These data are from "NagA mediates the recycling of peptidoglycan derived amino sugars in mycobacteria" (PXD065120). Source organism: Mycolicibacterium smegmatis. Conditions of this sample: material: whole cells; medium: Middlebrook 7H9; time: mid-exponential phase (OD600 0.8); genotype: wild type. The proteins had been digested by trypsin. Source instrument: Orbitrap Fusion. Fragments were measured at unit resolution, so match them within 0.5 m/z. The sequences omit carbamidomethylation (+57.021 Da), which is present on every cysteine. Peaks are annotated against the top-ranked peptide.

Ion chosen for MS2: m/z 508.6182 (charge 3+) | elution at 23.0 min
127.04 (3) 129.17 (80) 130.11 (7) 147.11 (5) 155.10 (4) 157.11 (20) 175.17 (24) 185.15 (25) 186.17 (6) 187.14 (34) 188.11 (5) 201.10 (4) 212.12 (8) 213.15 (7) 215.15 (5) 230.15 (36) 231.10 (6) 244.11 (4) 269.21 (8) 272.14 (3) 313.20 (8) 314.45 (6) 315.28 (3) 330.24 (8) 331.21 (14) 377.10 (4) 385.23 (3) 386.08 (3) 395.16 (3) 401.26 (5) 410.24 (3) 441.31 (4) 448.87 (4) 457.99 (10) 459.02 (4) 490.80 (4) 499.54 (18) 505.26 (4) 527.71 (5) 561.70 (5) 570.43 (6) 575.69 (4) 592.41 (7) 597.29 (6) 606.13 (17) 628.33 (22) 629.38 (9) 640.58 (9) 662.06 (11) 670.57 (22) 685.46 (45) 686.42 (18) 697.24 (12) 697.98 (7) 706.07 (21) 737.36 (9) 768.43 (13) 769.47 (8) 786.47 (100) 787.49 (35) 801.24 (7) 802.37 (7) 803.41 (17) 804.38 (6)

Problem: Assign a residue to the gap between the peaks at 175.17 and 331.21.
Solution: The spacing comes out at 156.04. That corresponds to arginine (R), residue mass 156.10.

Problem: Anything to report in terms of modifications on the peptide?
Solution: Nope.

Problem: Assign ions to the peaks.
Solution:
- y1, 175.17
- y2, 331.21
- y9++, 570.43
- y10++, 606.13
- y11++, 670.57
- y12++, 706.07
- b2, 185.15
- b4, 385.23
- a2 or y1-H2O, 157.11

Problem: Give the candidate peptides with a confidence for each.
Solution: LAEALQQERPGRR
Chance of being right: 0.98

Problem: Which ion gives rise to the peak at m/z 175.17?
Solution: The ion observed at m/z 175.17 is y1. It represents the last residue (R), charge 1+.